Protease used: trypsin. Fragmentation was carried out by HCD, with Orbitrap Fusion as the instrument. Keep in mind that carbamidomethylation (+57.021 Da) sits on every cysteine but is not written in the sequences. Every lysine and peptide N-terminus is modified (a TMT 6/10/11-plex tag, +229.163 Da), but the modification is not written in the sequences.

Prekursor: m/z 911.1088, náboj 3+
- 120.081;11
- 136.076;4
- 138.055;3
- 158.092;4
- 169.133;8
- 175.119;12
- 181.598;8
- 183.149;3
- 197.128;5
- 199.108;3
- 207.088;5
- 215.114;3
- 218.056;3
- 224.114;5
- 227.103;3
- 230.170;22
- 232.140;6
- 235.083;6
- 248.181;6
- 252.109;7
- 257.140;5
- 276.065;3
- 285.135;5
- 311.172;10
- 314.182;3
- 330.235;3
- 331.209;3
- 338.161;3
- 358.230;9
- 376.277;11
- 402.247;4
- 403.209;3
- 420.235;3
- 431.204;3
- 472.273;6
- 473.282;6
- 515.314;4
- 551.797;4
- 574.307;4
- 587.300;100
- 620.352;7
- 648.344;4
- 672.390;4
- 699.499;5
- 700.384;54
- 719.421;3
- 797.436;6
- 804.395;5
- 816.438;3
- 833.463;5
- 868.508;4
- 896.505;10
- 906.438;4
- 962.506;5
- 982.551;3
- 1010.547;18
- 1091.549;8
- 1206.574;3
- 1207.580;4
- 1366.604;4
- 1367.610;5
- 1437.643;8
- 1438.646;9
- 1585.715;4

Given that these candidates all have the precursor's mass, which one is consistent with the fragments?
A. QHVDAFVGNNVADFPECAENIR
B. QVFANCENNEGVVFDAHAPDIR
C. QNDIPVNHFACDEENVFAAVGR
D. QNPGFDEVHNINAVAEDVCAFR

QNDIPVNHFACDEENVFAAVGR (C). Series b and y, matched ions: 3 for A, 2 for B, 21 for C and 3 for D.

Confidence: near certain, 99%
Identified fragments: 175.12 y1+ | 232.14 y2+ | 331.21 y3+ | 402.25 y4+ | 473.28 y5+ | 620.35 y6+ | 719.42 y7+ | 833.46 y8+ | 962.51 y9+ | 1091.55 y10+ | 1206.57 y11+ | 1366.60 y12+ | 1437.64 y13+ | 358.23 b1+ | 472.27 b2+ | 587.30 b3+ | 700.38 b4+ | 797.44 b5+ | 896.51 b6+ | 1010.55 b7+ | 574.31 b8++ | 158.09 y1-NH3+ | 215.11 y2-NH3+ | 314.18 y3-NH3+ | 816.44 y8-NH3+ | 330.24 a1+ | 672.39 a4+ | 868.51 a6+ | 982.55 a7+ | 169.13 internal PV-CO | 197.13 internal PV | 224.11 internal NH-CO | 252.11 internal NH | 257.14 internal HF-CO | 276.07 internal CD | 285.14 internal HF | 311.17 internal PVN | 120.08 immonium F | 230.17 cleaved tag | 1207.58 y11+ M+1 | 1367.61 y12+ M+1 | 1438.65 y13+ M+1